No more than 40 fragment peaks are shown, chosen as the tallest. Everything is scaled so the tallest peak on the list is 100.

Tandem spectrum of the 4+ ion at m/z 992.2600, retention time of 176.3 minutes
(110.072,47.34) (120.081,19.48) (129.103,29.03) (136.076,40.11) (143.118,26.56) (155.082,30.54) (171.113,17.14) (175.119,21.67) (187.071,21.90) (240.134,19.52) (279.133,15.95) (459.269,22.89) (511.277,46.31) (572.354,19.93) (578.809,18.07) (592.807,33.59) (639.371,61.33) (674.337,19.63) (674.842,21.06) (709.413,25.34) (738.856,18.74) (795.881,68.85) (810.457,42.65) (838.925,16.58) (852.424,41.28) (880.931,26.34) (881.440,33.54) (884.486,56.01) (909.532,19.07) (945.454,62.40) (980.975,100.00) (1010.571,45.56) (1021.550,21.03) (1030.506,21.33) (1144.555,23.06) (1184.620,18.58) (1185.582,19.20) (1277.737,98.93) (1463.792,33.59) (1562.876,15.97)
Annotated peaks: 175.119 is y1, 459.269 is y4, 572.354 is y5, 709.413 is y6, 810.457 is y7, 909.532 is y8, 1010.571 is y9, 1277.737 is y12, 639.371 is y12 2+, 1463.792 is y14, 1562.876 is y15, 884.486 is b8, 1021.550 is b9, 511.277 is b9 2+, 1184.620 is b10, 592.807 is b10 2+, 674.337 is b11 2+, 738.856 is b12 2+, 795.881 is b14 2+, 852.424 is b15 2+, 880.931 is b16 2+, 945.454 is b17 2+, 980.975 is b18 2+, 1030.506 is b19 2+, 1144.555 is b22-NH3 2+, 143.118 is GI-CO internal, 155.082 is PG internal, 171.113 is GI internal, 187.071 is EG internal, 110.072 is imm H, 136.076 is imm Y, 674.842 is b11 2+ 13C, 881.440 is b16 2+ 13C
Best candidate: GRILTVEDHYYEGGIGEAVSSAVVGEPGITVTHLAVNR (very high)
Modifications: none | Molecular formula: C174H277N49O57 | Calculated mass: 3965.0283 Da | Mass error: -4.4 ppm | Matched intensity: 90% | Cleavages seen: 21 of 37 | Protein's organism: Homo sapiens

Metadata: The biological material was derived from Homo sapiens. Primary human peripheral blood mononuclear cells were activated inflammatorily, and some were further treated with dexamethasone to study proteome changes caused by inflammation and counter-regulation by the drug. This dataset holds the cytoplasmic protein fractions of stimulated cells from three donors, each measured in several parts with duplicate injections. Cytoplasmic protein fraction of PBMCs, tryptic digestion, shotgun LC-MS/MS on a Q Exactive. Digestion was done with trypsin. Fragmentation method: HCD.